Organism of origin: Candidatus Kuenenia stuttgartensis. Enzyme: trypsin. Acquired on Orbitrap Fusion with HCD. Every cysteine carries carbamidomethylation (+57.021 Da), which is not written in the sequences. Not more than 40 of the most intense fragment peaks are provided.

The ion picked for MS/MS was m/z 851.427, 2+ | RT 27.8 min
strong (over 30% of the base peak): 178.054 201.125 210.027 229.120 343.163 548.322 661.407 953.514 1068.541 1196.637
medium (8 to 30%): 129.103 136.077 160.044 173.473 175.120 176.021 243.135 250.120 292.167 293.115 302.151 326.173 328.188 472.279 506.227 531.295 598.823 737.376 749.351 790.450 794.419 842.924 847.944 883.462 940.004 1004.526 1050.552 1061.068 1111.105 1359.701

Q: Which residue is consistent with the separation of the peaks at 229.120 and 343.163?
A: The gap equals 114.043 and corresponds to asparagine (N), which has a residue mass of 114.043.

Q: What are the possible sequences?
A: DLNYKDYEIPYLR
Estimated probability: 0.99

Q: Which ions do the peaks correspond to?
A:
Imm-Y	136.077
y1	175.120
a2	201.125
b2	229.120
int EI	243.135
int YK	292.167
int YE	293.115
b3	343.163
b4	506.227
y4-NH3	531.295
y4	548.322
y9++	598.823
y5	661.407
y11++	737.376
b6	749.351
y6	790.450
precursor-NH3++	842.924
y7	953.514
y8	1068.541
y9	1196.637
y10	1359.701

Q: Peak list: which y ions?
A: y1, y4, y5, y6, y7, y8, y9, y10 and y11.